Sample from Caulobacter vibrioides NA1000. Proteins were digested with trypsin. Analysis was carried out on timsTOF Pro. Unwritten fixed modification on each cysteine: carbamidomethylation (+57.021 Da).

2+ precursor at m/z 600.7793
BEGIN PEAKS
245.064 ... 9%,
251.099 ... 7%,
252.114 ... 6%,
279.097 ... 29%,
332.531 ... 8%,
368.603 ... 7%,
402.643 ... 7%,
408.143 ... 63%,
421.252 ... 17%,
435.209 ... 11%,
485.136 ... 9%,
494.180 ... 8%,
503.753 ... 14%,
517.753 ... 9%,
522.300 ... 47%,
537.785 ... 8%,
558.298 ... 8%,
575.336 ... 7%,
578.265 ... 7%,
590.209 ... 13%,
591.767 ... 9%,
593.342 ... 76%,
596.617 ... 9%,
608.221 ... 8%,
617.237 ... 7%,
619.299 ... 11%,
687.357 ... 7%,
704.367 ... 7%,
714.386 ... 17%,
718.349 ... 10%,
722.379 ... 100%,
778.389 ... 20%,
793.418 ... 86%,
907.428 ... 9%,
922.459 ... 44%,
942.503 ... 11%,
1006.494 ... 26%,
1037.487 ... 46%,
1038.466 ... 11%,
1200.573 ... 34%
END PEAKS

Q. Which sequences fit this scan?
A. YDEAEATFVR (almost certain, 99%)

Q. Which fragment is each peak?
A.
421.25,y3 +FVR
522.30,y4 +T
593.34,y5 +A
722.38,y6 +E
793.42,y7 +A
922.46,y8 +E
1037.49,y9 +D
279.10,b2 +YD
408.14,b3 +E
608.22,b5 +AE
575.34,y5-H2O
704.37,y6-H2O
590.21,b5-H2O
251.10,a2
591.77,p-H2O²⁺